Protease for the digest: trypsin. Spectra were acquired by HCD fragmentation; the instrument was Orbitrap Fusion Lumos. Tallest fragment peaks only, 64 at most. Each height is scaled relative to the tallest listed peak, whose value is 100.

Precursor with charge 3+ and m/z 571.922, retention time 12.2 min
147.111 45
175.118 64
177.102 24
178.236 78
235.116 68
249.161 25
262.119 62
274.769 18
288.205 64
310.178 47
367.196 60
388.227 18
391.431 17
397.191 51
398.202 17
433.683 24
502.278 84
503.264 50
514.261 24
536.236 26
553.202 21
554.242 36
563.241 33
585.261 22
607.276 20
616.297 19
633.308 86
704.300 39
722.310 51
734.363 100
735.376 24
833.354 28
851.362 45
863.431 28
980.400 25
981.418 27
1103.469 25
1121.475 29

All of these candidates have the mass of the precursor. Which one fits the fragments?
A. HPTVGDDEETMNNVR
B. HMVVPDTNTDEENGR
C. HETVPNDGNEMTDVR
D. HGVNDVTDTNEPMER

A, i.e. HPTVGDDEETMNNVR. Per candidate, the matched b and y ions number 11 for A, 1 for B, 1 for C and 2 for D.

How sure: confident
Fragment annotation: 175.118: y1 | 235.116: b2 | 388.227: y3 | 502.278: y4 | 554.242: y9^2 | 607.276: b6 | 616.297: y5-NH3 | 633.308: y5 | 704.300: b7-H2O | 722.310: b7 | 734.363: y6 | 833.354: b8-H2O | 851.362: b8 | 980.400: b9